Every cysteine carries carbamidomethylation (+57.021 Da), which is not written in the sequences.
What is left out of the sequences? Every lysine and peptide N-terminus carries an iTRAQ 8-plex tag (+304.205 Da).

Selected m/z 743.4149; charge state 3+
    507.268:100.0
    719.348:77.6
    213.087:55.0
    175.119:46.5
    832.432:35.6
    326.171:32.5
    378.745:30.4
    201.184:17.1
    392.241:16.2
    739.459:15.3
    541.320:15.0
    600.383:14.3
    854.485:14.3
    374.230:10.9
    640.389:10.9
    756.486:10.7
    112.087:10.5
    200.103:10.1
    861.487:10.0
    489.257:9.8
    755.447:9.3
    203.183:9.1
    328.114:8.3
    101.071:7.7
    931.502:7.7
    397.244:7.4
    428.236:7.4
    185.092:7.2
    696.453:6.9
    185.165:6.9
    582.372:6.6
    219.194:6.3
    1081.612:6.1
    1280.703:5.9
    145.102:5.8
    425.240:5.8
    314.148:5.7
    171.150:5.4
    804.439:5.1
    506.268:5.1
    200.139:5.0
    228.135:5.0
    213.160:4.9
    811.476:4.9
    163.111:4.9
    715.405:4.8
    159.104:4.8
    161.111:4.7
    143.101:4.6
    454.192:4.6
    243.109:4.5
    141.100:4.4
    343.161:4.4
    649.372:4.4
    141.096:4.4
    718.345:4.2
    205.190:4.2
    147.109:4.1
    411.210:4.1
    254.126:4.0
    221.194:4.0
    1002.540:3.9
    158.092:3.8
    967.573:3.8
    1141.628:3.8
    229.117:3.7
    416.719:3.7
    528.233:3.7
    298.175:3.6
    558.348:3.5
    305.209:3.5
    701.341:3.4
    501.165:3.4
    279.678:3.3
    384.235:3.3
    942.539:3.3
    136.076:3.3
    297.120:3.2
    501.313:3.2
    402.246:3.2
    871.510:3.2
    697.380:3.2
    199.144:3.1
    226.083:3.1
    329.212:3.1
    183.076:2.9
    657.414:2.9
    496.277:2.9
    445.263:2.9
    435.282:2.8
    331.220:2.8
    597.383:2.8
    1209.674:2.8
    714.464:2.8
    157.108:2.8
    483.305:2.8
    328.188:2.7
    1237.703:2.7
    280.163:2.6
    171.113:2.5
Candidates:
  SDPDLVAQNIDVVLNRR, high, 99%
Molecular formula: C88[13C]7H162N29[15N]O31
Error: +0.1 ppm
Bonds covered: 13 of 16
Neutral mass: 2227.223 Da
Order not shown by the fragments: P3-D4, Q8-I10
Explained peaks:
y(1): 175.12
y(2): 331.22
y(3): 445.26
y(4): 558.35
y(4)++: 279.68
y(5): 657.41
y(5)++: 329.21
y(6): 756.49
y(6)++: 378.75
y(7): 871.51
y(11)++: 649.37
y(13)++: 755.45
y(15)++: 861.49
b(1): 392.24
b(2): 507.27
b(4): 719.35
b(5): 832.43
b(6): 931.50
b(7): 1002.54
y(1)-H2O: 157.11
y(1)-NH3: 158.09
y(3)-NH3: 428.24
y(4)-NH3: 541.32
y(5)-NH3: 640.39
y(6)-NH3: 739.46
y(7)-NH3: 854.49
y(8)-NH3: 967.57
y(9)-NH3: 1081.61
y(10)-NH3: 1209.67
y(11)-NH3: 1280.70
y(14)-NH3++: 804.44
b(2)-H2O: 489.26
b(4)-H2O: 701.34
int VA: 171.11
int VV-CO: 171.15
int DP-CO: 185.09
int LV-CO: 185.17
int VV: 199.14
int AQ: 200.10
int NI-CO: 200.14
int DP: 213.09
int LV: 213.16
int NI: 228.14
int DL: 229.12
int QN: 243.11
int AQN: 314.15
int PDL: 326.17
int DPD: 328.11
int DLV: 328.19
int NID: 343.16
int LNR: 384.24
int PDLV: 425.24
int VLNR: 483.31
int PDLVA: 496.28
Imm-Q: 101.07
Imm-R-NH3: 112.09
cleaved tag: 305.21

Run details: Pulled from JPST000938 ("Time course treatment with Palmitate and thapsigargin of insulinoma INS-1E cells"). The sample under study is from Rattus rattus. The sample: material: INS-1E insulinoma cells; strain: INS-1E. Digestion: trypsin. The instrument in this experiment was LTQ Orbitrap Velos; ions were fragmented by HCD.